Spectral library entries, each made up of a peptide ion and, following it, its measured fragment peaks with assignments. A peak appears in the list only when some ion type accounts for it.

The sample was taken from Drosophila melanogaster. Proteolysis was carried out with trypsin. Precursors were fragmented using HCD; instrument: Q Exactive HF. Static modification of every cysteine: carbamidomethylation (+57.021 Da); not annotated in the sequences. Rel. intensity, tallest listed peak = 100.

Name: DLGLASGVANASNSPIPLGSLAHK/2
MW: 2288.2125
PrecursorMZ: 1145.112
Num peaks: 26
201.12 9 a2
211.14 10 int. PI
229.12 12 b2
284.17 13 y2
286.14 37 b3
355.21 9 y3
399.22 13 b4
470.26 10 b5
596.30 10 b7-H2O
612.35 22 y6
614.31 12 b7
713.38 13 b8
822.48 100 y8
969.50 14 b11
1032.62 35 y10
1119.65 21 y11
1136.58 11 prec-NH3²⁺
1233.68 15 y12
1320.72 32 y13
1391.76 19 y14
1505.82 28 y15
1559.81 10 y16-NH3
1576.85 51 y16
1675.88 9 y17
1732.92 12 y18
1819.98 16 y19
Reliability: 0.99